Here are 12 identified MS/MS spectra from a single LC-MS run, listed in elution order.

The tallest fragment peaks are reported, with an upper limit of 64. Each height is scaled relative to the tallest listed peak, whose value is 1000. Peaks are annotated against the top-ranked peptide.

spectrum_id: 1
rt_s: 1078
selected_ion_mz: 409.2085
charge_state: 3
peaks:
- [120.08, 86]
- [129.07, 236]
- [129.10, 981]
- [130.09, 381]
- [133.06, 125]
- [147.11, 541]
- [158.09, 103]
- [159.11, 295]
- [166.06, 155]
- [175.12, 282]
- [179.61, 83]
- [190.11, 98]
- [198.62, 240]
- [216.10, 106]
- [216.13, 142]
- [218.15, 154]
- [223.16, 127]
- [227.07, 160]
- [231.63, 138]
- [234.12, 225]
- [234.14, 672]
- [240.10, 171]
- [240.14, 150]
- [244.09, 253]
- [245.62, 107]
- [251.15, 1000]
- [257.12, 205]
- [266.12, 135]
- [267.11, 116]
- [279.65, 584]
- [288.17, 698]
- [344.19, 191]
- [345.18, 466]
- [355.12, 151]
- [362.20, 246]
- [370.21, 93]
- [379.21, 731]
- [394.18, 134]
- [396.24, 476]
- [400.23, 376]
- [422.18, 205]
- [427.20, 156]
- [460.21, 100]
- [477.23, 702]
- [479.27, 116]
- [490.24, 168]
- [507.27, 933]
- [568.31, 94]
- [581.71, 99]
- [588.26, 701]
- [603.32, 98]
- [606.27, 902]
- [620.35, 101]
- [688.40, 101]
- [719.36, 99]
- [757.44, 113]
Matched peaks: 147.11 y1, 234.14 y2, 362.20 y3, 477.23 y4, 606.27 y5, 251.15 b2, 379.21 b3, 190.11 b3++, 507.27 b4, 620.35 b5, 129.10 y1-H2O, 130.09 y1-NH3, 216.13 y2-H2O, 344.19 y3-H2O, 345.18 y3-NH3, 460.21 y4-NH3, 588.26 y5-H2O, 490.24 b4-NH3, 245.62 b4-NH3++, 603.32 b5-NH3, 223.16 a2, 479.27 a4, 216.10 int(QS), 244.09 int(DQ), 257.12 int(QQ), 266.12 int(HQ), 370.21 int(QQL), 394.18 int(HQQ)
Best hit: LHQQLEDQSK
Assignment confidence: confident, 99%
Monoisotopic mass: 1224.6099 Da | Protein match: Uncharacterized protein (AXG93_4170s1140, A0A176VMM4)

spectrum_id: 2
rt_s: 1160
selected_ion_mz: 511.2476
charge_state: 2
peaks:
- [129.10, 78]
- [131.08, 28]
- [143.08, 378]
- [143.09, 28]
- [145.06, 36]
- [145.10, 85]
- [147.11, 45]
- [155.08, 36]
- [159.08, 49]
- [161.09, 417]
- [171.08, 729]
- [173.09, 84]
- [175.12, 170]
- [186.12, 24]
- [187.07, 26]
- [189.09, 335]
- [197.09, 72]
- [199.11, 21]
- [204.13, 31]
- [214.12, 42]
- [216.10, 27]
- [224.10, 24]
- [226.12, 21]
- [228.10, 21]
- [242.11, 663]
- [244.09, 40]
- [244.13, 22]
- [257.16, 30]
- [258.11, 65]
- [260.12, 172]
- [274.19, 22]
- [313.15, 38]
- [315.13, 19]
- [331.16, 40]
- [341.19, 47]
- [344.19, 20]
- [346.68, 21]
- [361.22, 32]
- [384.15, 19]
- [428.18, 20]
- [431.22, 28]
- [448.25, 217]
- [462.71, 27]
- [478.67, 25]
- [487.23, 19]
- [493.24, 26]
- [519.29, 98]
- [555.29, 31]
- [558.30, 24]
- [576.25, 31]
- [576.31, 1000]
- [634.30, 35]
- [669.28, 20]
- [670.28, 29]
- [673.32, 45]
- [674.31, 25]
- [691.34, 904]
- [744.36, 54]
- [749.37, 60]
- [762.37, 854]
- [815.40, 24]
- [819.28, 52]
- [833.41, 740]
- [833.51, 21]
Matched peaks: 175.12 y1, 274.19 y2, 361.22 y3, 448.25 y4, 519.29 y5, 576.31 y6, 691.34 y7, 762.37 y8, 833.41 y9, 189.09 b2, 260.12 b3, 331.16 b4, 257.16 y2-NH3, 344.19 y3-NH3, 431.22 y4-NH3, 558.30 y6-H2O, 673.32 y7-H2O, 674.31 y7-NH3, 744.36 y8-H2O, 815.40 y9-H2O, 171.08 b2-H2O, 242.11 b3-H2O, 313.15 b4-H2O, 428.18 b5-H2O, 161.09 a2, 131.08 int(AS-CO), 143.08 int(AA), 145.10 int(TA-CO), 155.08 int(TA-H2O), 159.08 int(AS), 173.09 int(TA), 187.07 int(AD), 216.10 int(GAS), 226.12 int(TAA-H2O), 244.09 int(ADG), 244.13 int(TAA), 258.11 int(AAD), 315.13 int(AADG)
Best hit: STAADGASSVR
Assignment confidence: confident, 99%
Monoisotopic mass: 1020.4836 Da

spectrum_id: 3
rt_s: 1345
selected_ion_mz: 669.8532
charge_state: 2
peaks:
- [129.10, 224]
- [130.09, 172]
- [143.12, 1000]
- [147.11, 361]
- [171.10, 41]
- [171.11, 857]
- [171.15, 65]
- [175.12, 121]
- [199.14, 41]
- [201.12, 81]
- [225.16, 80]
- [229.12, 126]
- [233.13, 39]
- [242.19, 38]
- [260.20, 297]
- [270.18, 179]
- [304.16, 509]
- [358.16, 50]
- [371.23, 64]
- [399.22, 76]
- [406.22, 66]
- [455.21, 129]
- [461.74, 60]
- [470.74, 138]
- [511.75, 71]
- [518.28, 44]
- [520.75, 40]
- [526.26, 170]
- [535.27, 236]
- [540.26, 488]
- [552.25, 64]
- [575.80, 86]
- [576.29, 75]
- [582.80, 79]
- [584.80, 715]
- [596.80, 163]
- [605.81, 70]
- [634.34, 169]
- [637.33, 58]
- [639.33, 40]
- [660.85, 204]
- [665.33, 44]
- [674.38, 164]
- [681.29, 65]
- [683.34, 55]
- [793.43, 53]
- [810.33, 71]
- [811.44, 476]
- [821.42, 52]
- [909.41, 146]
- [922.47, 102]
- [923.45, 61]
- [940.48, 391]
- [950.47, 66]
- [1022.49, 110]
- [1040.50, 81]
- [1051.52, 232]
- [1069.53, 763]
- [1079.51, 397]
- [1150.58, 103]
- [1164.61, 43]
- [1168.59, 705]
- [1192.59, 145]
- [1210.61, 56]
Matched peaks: 147.11 y1, 260.20 y2, 518.28 y4, 674.38 y5, 811.44 y6, 406.22 y6++, 940.48 y7, 470.74 y7++, 1069.53 y8, 535.27 y8++, 1168.59 y9, 584.80 y9++, 634.34 y10++, 171.11 b2, 270.18 b3, 399.22 b4, 821.42 b7, 950.47 b8, 1079.51 b9, 540.26 b9++, 1192.59 b10, 596.80 b10++, 129.10 y1-H2O, 130.09 y1-NH3, 371.23 y3-H2O, 793.43 y6-H2O, 922.47 y7-H2O, 461.74 y7-H2O++, 1051.52 y8-H2O, 526.26 y8-H2O++, 1150.58 y9-H2O, 575.80 y9-H2O++, 576.29 y9-NH3++, 143.12 a2, 242.19 a3, 660.85 p-H2O++, 171.15 int(VV-CO), 199.14 int(VV), 201.12 int(VE-CO), 229.12 int(VE), 358.16 int(VEE), 552.25 int(EEHR)
Best hit: AVVEEHREELK
Assignment confidence: confident, 99%
Monoisotopic mass: 1337.6939 Da | Protein match: CBS domain-containing protein (AXG93_4751s1240, A0A176VE52)

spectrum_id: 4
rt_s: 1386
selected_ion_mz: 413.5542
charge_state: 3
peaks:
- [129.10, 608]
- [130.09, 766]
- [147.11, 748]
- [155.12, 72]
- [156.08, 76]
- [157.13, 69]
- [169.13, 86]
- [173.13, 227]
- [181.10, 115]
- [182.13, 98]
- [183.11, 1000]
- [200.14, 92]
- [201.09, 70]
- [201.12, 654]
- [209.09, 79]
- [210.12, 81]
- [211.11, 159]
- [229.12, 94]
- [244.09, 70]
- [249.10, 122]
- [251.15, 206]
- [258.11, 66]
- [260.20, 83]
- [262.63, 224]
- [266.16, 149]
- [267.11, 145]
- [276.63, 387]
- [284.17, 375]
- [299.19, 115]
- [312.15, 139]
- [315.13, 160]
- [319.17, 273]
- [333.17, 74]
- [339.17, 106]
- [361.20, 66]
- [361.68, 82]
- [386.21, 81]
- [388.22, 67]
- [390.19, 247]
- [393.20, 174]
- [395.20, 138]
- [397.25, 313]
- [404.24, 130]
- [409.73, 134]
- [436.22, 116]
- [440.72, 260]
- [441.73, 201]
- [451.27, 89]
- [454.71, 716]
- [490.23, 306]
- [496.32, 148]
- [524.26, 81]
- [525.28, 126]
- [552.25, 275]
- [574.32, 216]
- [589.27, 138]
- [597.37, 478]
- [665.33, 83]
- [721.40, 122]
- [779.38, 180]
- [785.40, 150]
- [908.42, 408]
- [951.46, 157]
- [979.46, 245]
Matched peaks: 147.11 y1, 260.20 y2, 574.32 y6, 552.25 b4, 276.63 b4++, 665.33 b5, 333.17 b5++, 361.68 b6++, 779.38 b7, 390.19 b7++, 908.42 b8, 454.71 b8++, 979.46 b9, 490.23 b9++, 129.10 y1-H2O, 130.09 y1-NH3, 524.26 a4, 951.46 a9, 244.09 int(GGE), 258.11 int(GEA), 315.13 int(GGEA)
Best hit: HREEIGGEAIK
Assignment confidence: confident, 98%
Monoisotopic mass: 1237.6415 Da

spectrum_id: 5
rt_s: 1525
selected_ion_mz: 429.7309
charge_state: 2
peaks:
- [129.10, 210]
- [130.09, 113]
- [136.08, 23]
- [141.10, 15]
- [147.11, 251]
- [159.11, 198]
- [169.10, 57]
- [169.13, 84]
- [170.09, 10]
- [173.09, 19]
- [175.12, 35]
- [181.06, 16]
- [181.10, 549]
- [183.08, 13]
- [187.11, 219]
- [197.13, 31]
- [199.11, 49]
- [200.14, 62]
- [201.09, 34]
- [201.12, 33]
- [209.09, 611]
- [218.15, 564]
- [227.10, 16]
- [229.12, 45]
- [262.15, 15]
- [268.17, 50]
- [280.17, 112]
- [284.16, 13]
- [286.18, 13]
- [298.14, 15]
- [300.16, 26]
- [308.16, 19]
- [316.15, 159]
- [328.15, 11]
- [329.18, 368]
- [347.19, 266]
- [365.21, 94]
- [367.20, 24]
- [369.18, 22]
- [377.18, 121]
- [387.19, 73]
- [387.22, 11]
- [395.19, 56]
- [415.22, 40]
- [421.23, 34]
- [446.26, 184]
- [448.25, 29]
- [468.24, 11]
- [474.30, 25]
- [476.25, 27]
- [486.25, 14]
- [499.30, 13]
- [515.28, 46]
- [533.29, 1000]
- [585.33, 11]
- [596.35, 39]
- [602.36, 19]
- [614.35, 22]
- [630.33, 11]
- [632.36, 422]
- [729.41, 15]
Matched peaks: 147.11 y1, 218.15 y2, 347.19 y3, 446.26 y4, 533.29 y5, 632.36 y6, 729.41 y7, 365.21 y7++, 227.10 b2, 129.10 y1-H2O, 130.09 y1-NH3, 200.14 y2-H2O, 201.12 y2-NH3, 329.18 y3-H2O, 515.28 y5-H2O, 614.35 y6-H2O, 209.09 b2-H2O, 308.16 b3-H2O, 395.19 b4-H2O, 199.11 a2, 159.11 int(VS-CO), 169.10 int(VS-H2O), 169.13 int(PV-CO), 173.09 int(EA-CO), 183.08 int(EA-H2O), 187.11 int(VS), 197.13 int(PV), 201.09 int(EA), 229.12 int(VE), 268.17 int(VSV-H2O), 284.16 int(PVS), 286.18 int(VSV), 298.14 int(SVE-H2O), 300.16 int(VEA), 316.15 int(SVE), 387.19 int(SVEA), 415.22 int(VSVE)
Best hit: EPVSVEAK
Assignment confidence: confident, 99%
Monoisotopic mass: 857.4494 Da

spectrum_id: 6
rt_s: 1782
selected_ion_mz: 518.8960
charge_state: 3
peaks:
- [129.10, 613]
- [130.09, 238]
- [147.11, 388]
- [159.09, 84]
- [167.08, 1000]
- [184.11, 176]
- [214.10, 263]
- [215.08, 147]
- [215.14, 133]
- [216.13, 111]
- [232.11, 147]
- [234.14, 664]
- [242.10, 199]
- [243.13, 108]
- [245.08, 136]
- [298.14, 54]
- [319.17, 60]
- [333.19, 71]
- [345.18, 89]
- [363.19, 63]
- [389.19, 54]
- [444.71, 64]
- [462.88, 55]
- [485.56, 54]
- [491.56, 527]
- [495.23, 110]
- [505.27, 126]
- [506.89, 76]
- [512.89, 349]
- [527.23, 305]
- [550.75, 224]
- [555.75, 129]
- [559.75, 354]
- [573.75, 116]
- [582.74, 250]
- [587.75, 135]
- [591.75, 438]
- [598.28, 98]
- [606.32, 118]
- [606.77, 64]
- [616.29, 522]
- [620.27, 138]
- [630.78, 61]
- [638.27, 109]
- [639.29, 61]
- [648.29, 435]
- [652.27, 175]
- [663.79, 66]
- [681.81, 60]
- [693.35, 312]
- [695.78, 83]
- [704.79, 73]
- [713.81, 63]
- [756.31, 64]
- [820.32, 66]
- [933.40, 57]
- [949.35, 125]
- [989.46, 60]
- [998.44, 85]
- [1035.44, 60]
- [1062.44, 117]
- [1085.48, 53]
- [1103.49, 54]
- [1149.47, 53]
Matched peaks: 147.11 y1, 234.14 y2, 363.19 y3, 389.19 y6++, 527.23 y8++, 591.75 y9++, 648.29 y10++, 713.81 y11++, 704.79 b11++, 129.10 y1-H2O, 130.09 y1-NH3, 216.13 y2-H2O, 345.18 y3-H2O, 444.71 y7-H2O++, 1035.44 y8-H2O, 495.23 y8-CH4SO++, 559.75 y9-CH4SO++, 582.74 y9-H2O++, 616.29 y10-CH4SO++, 639.29 y10-H2O++, 681.81 y11-CH4SO++, 242.10 b2-H2O, 587.75 b9-H2O++, 652.27 b10-H2O++, 695.78 b11-H2O++, 232.11 a2, 512.89 p-H2O+++
Best hit: QMLEM(ox)EREEESK
Assignment confidence: confident, 99%
Monoisotopic mass: 1553.6702 Da
Probably mixed in: EDVSTSVSGR, 2+, precursor 518.75. Ions: 245.08 b2, 319.17 y3, 505.27 y5, 606.32 y6, 693.35 y7

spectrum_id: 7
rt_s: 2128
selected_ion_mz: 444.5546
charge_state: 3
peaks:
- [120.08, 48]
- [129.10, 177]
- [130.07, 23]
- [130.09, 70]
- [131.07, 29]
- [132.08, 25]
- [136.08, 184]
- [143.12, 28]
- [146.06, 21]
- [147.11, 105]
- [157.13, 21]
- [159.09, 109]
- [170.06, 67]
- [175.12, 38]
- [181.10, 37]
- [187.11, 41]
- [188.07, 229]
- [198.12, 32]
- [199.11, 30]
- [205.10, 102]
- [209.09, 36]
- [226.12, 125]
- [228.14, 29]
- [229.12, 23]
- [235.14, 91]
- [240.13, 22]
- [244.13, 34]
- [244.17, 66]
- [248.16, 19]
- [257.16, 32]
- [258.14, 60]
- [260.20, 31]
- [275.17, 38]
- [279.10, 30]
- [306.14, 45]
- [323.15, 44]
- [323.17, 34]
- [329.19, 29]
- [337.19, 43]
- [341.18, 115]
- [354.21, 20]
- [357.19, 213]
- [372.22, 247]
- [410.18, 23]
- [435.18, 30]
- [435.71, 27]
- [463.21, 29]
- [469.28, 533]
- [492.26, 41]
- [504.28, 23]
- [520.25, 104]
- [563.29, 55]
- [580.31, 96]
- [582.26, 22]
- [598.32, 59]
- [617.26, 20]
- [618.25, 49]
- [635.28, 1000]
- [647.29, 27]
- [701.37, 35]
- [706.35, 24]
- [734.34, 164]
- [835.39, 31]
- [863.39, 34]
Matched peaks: 147.11 y1, 275.17 y2, 372.22 y3, 469.28 y4, 235.14 y4++, 598.32 y5, 228.14 b2, 357.19 b3, 520.25 b4, 635.28 b5, 734.34 b6, 863.39 b7, 129.10 y1-H2O, 130.09 y1-NH3, 257.16 y2-H2O, 258.14 y2-NH3, 354.21 y3-H2O, 580.31 y5-H2O, 617.26 b5-H2O, 618.25 b5-NH3, 329.19 a3, 492.26 a4, 706.35 a6, 835.39 a7, 198.12 int(PQ-CO), 226.12 int(PQ), 229.12 int(VE), 279.10 int(YD), 323.17 int(PPQ), 136.08 imm(Y)
Best hit: RAEYDVEPPQK
Assignment confidence: fairly confident, 90%
Monoisotopic mass: 1330.6517 Da

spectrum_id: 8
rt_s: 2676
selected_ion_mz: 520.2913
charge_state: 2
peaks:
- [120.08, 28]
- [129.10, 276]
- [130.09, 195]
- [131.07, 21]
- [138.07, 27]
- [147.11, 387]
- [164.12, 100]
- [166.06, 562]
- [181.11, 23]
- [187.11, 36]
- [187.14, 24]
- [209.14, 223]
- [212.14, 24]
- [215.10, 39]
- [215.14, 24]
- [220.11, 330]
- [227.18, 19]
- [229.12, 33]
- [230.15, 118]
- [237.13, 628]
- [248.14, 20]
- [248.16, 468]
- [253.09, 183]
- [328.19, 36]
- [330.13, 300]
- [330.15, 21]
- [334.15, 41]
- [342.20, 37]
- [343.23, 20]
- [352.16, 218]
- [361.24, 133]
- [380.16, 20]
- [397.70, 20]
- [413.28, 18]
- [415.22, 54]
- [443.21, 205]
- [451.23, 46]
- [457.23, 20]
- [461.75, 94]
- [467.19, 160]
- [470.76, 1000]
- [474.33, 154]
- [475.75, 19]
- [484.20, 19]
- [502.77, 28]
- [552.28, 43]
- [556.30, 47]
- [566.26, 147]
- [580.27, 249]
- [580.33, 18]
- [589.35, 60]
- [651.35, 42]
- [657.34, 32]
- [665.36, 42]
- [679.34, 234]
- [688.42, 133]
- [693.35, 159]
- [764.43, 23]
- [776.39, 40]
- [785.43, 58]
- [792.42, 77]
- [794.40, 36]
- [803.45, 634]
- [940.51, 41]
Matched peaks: 147.11 y1, 248.16 y2, 361.24 y3, 474.33 y4, 589.35 y5, 688.42 y6, 803.45 y7, 940.51 y8, 470.76 y8++, 237.13 b2, 352.16 b3, 451.23 b4, 566.26 b5, 679.34 b6, 792.42 b7, 129.10 y1-H2O, 130.09 y1-NH3, 230.15 y2-H2O, 343.23 y3-H2O, 785.43 y7-H2O, 461.75 y8-H2O++, 334.15 b3-H2O, 209.14 a2, 651.35 a6, 764.43 a7, 187.11 int(DV-CO), 187.14 int(LT-CO), 215.10 int(DV), 215.14 int(LT), 227.18 int(LL), 229.12 int(DL), 253.09 int(HD), 328.19 int(VDL), 330.13 int(DVD), 342.20 int(DLL), 443.21 int(DVDL), 467.19 int(HDVD)
Best hit: VHDVDLLTK
Assignment confidence: confident, 99%
Monoisotopic mass: 1038.5710 Da

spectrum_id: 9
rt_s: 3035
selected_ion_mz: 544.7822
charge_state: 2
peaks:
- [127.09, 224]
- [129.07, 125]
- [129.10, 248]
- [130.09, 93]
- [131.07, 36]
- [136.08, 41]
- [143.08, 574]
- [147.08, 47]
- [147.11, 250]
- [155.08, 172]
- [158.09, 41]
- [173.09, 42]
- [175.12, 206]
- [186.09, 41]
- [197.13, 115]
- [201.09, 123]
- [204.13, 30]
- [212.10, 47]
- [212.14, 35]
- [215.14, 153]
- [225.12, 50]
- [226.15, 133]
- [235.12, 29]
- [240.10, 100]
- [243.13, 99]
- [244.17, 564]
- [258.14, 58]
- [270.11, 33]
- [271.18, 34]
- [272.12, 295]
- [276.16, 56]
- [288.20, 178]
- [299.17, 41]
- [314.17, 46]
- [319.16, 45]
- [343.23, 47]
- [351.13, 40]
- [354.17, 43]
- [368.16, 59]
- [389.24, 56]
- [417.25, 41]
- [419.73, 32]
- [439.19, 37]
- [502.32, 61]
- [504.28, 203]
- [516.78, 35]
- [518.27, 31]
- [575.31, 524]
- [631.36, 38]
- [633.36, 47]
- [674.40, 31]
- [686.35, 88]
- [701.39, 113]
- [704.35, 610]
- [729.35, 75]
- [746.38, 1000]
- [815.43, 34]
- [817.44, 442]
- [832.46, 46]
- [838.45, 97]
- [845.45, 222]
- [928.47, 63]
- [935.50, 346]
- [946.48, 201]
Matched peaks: 175.12 y1, 288.20 y2, 417.25 y3, 504.28 y4, 575.31 y5, 704.35 y6, 817.44 y7, 946.48 y8, 143.08 b2, 272.12 b3, 158.09 y1-NH3, 271.18 y2-NH3, 686.35 y6-H2O, 928.47 y8-H2O, 314.17 int(AEL)
Best hit: AAELEASELR
Assignment confidence: confident, 99%
Monoisotopic mass: 1087.5510 Da

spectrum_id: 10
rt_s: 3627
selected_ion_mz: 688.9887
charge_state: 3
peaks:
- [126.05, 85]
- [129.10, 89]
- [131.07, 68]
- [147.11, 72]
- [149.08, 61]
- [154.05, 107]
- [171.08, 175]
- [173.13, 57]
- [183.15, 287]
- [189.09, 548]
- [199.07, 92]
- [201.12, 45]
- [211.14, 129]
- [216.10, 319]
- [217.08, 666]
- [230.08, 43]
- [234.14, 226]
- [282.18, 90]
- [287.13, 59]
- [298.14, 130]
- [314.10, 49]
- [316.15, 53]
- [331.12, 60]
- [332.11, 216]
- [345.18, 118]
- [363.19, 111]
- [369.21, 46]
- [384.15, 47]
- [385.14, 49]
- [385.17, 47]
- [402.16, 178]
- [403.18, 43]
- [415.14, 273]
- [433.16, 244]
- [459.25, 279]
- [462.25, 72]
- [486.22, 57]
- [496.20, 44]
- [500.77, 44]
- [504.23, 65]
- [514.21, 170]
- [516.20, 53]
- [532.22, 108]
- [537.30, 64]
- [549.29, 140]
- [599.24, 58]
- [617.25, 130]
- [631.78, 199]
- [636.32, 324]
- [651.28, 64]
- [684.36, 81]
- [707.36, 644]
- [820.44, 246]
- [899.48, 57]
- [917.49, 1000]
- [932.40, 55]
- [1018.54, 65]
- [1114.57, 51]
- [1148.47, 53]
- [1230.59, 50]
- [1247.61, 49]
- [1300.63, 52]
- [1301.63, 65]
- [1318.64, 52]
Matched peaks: 147.11 y1, 234.14 y2, 363.19 y3, 462.25 y4, 549.29 y5, 636.32 y6, 707.36 y7, 820.44 y8, 917.49 y9, 459.25 y9++, 1018.54 y10, 1247.61 y12, 1318.64 y13, 217.08 b2, 332.11 b3, 433.16 b4, 532.22 b5, 1148.47 b11, 129.10 y1-H2O, 345.18 y3-H2O, 899.48 y9-H2O, 500.77 y10-H2O++, 1114.57 y11-H2O, 1300.63 y13-H2O, 1301.63 y13-NH3, 199.07 b2-H2O, 314.10 b3-H2O, 415.14 b4-H2O, 514.21 b5-H2O, 189.09 a2, 504.23 a5, 173.13 int(TV-CO), 183.15 int(PL-CO), 201.12 int(TV), 211.14 int(PL), 216.10 int(SQ), 230.08 int(DN), 282.18 int(PLA), 287.13 int(SQA), 298.14 int(DTV-H2O), 316.15 int(DTV), 331.12 int(DNT), 369.21 int(PLAS), 402.16 int(SQAD), 403.18 int(DTVS)
Best hit: SEDTVSQADNTPLASSVESK
Assignment confidence: confident, 99%
Monoisotopic mass: 2063.9495 Da | Protein match: AIG1-type G domain-containing protein (AXG93_3296s1110, A0A176WM66)

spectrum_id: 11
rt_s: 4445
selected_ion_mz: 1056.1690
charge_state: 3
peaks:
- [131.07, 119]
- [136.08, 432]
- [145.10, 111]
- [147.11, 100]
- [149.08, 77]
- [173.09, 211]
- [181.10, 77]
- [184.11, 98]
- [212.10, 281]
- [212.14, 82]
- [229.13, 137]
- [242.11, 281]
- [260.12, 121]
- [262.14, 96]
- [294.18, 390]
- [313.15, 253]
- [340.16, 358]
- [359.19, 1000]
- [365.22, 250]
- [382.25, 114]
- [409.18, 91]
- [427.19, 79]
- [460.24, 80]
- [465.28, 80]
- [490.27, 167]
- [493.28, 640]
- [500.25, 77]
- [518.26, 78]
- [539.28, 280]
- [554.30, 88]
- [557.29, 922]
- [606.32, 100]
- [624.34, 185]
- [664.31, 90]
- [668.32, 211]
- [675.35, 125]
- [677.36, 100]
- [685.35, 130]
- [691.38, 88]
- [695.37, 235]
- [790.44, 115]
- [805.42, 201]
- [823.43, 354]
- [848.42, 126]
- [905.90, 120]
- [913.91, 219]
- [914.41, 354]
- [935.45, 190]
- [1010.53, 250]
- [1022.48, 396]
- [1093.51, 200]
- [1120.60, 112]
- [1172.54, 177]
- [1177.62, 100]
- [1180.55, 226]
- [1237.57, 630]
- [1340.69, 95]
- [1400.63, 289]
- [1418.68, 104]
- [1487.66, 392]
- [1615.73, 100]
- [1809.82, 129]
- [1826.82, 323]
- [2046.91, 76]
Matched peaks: 147.11 y1, 262.14 y2, 359.19 y3, 460.24 y4, 557.29 y5, 685.35 y6, 848.42 y7, 935.45 y8, 1022.48 y9, 1093.51 y10, 1180.55 y11, 1237.57 y12, 1400.63 y13, 1487.66 y14, 1615.73 y15, 1826.82 y17, 913.91 y17++, 2046.91 y19, 1172.54 y22++, 1418.68 y27++, 173.09 b2, 260.12 b3, 624.34 b7, 695.37 b8, 823.43 b9, 1120.60 b12, 1177.62 b13, 1340.69 b14, 539.28 y5-H2O, 668.32 y6-NH3, 242.11 b3-H2O, 313.15 b4-H2O, 606.32 b7-H2O, 677.36 b8-H2O, 805.42 b9-H2O, 145.10 a2, 184.11 int(PN-CO), 212.10 int(PN), 294.18 int(PPV), 340.16 int(PNQ), 365.22 int(APPV), 427.19 int(PNQS), 493.28 int(PPVAQ), 518.26 int(PTVGY), 136.08 imm(Y), 914.41 y17++ 13C
Best hit: TASAPPVAQPTVGYPNQSYGSASSYQPTPDK
Assignment confidence: confident, 99%
Monoisotopic mass: 3165.4891 Da | Protein match: Vta1/callose synthase N-terminal domain-containing protein (AXG93_1130s1770, A0A176VHN6)

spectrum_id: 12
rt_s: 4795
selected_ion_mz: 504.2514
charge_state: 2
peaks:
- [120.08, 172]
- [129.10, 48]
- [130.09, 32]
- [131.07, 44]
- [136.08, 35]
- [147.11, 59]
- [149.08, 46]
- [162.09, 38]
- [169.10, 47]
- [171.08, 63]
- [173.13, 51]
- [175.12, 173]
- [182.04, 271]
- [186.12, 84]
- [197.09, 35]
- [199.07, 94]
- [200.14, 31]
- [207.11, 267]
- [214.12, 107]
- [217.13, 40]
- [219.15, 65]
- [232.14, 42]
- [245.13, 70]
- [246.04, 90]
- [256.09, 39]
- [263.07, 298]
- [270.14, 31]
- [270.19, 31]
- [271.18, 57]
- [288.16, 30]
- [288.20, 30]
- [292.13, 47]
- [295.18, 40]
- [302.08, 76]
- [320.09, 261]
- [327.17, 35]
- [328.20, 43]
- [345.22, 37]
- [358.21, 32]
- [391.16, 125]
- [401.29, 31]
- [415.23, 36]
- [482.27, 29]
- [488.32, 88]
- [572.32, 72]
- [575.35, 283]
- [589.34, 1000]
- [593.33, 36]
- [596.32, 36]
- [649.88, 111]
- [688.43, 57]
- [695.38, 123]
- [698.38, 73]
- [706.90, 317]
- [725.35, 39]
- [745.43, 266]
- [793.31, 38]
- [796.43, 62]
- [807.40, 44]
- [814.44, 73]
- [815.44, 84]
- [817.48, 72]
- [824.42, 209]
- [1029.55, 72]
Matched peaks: 175.12 y1, 232.14 y2, 345.22 y3, 589.34 y5, 295.18 y5++, 745.43 y7, 263.07 b2, 320.09 b3, 328.20 y3-NH3, 572.32 y5-NH3, 199.07 b2-CH4SO, 256.09 b3-CH4SO, 302.08 b3-H2O, 358.21 int(PFL), 415.23 int(PFLG), 120.08 imm(F)
Best hit: DM(ox)GVPFLGR
Assignment confidence: confident, 99%
Monoisotopic mass: 1006.4906 Da | Protein match: Cytosolic Fe-S cluster assembly factor NBP35 (NBP35, A0A176VSU4)
Probably mixed in: VNIRPDEISSIIR, 3+, precursor 504.62. Ions: 214.12 b2, 288.20 y2, 401.29 y3, 488.32 y4, 575.35 y5, 695.38 b6, 817.48 y7, 824.42 b7, 1029.55 y9

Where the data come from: Sample organism: Marchantia polymorpha. Digestion: trypsin. Spectra were acquired by HCD fragmentation; the instrument was Orbitrap Exploris 480.